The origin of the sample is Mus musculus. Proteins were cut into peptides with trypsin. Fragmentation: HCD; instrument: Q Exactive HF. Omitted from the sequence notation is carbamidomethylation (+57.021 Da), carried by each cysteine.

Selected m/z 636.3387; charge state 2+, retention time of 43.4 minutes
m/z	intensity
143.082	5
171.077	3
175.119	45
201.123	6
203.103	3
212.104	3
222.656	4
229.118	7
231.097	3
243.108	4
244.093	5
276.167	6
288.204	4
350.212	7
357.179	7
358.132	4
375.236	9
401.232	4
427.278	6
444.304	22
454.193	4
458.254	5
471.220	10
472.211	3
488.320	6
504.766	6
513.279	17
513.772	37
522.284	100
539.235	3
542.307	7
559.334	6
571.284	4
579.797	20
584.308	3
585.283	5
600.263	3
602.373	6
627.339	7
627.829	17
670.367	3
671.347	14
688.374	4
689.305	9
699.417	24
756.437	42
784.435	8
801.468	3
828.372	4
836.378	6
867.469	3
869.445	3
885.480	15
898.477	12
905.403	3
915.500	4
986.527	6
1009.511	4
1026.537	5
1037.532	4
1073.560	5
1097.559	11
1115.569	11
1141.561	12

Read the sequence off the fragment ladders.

The neutral mass of the precursor (m/z 636.3387, 2+) is 1270.663 Da.

y ions read from the C-terminal end; the starting point is water plus a proton (19.018):
y1 175.119: +156.101 = R
y3 444.304: +269.185 = a gap that may be L/I + R (this step gives no order)
y4 559.334: +115.030 = D
y5 688.374: +129.040 = E
y7 915.500: +227.126 = a gap that may be A + R, or L/I + N, or Q + V (this step gives no order)
From: last y ion; to: whole peptide (MH+); difference: 356.17 = a gap, left open

From a start of one proton (1.007), the b ions read from the N-terminal end:
b2 229.118: +228.111 = a gap that may be D + L/I, or E + V, or M + P (this step gives no order)
b3 357.179: +128.061 = Q
b4 471.220: +114.041 = N
b5 584.308: +113.088 = L/I
b7 828.372: +244.064 = a gap that may be D + E (this step gives no order)
b9 1097.559: +269.187 = a gap that may be L/I + R (this step gives no order)
Beyond the last b ion, up to the whole peptide (MH+, less water): 156.10 = R

So far the sequence reads (228.111 Da)QNLED(269.187 Da)R, with masses in place of the unread parts. L stands for leucine or isoleucine, which have the same mass.

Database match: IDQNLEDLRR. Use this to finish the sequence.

- ID: calculated 228.111, observed 228.111
- LR: calculated 269.185, observed 269.187
Peptide mass: 1270.663 Da (calculated).

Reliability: very strong, 99%
Annotated peaks:
ion	m/z
y1	175.12
y3	444.30
y4	559.33
y5	688.37
y6^2	401.23
y7	915.50
y7^2	458.25
y8^2	522.28
y9^2	579.80
b2	229.12
b3	357.18
b4	471.22
b5	584.31
b7	828.37
b9	1097.56
y3-NH3	427.28
y4-NH3	542.31
y5-H2O	670.37
y5-NH3	671.35
y6-NH3	784.44
y7-NH3	898.48
y8-NH3	1026.54
y8-H2O^2	513.28
y8-NH3^2	513.77
y9-NH3	1141.56
y9-NH3^2	571.28
b4-NH3	454.19
a2	201.12
precursor-H2O^2	627.34
precursor-NH3^2	627.83
int. QN	243.11
int. DQ	244.09